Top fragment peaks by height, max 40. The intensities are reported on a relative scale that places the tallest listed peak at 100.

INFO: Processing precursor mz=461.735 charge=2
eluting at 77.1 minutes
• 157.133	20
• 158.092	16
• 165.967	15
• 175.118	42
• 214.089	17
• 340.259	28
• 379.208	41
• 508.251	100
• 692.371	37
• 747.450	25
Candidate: ETAIEFGR [50%]; or ETALEFGR [50%]
Marked peaks, assuming the first:
• 157.133	20 ?
• 158.092	16 y1-NH3
• 165.967	15 ?
• 175.118	42 y1
• 214.089	17 ?
• 340.259	28 ?
• 379.208	41 y3
• 508.251	100 y4
• 692.371	37 y6
• 747.450	25 ?

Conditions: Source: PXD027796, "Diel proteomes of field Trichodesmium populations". Experimental condition: organism: Trichodesmium; material: colonies of mixed morphology; setting: open ocean surface, subtropical Atlantic; extract: SDS protein extract, tryptic digest. The digest was prepared with trypsin. Spectra were acquired on Q Exactive HF.